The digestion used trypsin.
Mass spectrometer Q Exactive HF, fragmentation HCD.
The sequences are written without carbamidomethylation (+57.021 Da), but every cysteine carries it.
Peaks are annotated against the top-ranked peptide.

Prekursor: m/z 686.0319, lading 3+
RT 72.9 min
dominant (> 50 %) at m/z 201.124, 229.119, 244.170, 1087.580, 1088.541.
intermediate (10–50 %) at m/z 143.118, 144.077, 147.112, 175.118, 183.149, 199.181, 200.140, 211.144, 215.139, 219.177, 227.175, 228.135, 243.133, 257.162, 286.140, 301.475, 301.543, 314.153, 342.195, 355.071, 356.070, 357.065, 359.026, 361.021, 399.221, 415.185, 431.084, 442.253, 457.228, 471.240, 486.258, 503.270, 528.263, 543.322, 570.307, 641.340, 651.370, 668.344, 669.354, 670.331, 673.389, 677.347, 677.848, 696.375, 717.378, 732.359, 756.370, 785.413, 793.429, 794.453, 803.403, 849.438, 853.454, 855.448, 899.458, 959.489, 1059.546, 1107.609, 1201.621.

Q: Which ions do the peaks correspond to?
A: y1+ = 147.112 | y2+ = 244.170 | y4+ = 503.270 | y6+ = 732.359 | y7+ = 803.403 | y8+ = 959.489 | y9+ = 1088.541 | y10+ = 1201.621 | y14++ = 793.429 | b2+ = 229.119 | b4+ = 471.240 | b5+ = 570.307 | b6+ = 641.340 | b7+ = 756.370 | b8+ = 855.448 | y15-NH3++ = 849.438 | a2+ = 201.124 | int(VAD) = 286.140 | int(LEK[Formyl]) = 399.221 | int(DVLE) = 457.228

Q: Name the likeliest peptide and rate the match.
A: {"DLLEVADVLEK[Formyl]ATQCVPK": "90%"}

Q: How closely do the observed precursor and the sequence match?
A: Calculation gives m/z 686.0259, hence an error of +8.8 ppm.

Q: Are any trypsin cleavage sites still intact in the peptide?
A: None.

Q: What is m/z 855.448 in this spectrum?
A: The ion at m/z 855.448 is b8+, corresponding to the first 8 residues (DLLEVADV), charge 1+.